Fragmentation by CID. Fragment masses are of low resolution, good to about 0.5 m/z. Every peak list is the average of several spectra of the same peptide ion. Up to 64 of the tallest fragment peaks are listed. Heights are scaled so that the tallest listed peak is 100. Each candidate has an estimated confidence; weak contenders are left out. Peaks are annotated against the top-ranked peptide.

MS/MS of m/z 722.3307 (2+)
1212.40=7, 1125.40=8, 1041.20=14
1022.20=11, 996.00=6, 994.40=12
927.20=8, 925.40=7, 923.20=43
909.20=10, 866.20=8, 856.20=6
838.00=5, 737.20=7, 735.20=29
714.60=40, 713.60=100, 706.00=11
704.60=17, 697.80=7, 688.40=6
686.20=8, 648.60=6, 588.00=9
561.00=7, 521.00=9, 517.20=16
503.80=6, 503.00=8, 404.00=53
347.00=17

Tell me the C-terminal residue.
Arginine [R].

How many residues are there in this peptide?
14 residues.

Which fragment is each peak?
y3+ (347.00), y4+ (404.00), y5+ (517.20), y6+ (588.00), y7+ (735.20), y8+ (866.20), y9+ (923.20), y10+ (994.40), y11+ (1125.40), y12+ (1212.40), b5+ (521.00), b8+ (856.20), b9+ (927.20), b5-H2O+ (503.00), b6-NH3+ (561.00), b8-H2O+ (838.00), b9-H2O+ (909.20), b10-H2O+ (1022.20), prec-H2O++ (713.60)

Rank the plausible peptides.
  C[Carbamidomethyl]ASMAGMFALGTAR	99%

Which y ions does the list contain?
y3, y4, y5, y6, y7, y8, y9, y10, y11 and y12.

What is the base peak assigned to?
m/z 713.60 is due to prec-H2O++, that is, the whole peptide after loss of water.

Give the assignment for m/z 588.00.
At m/z 588.00: y6+, corresponding to the last 6 residues (ALGTAR), charge 1+.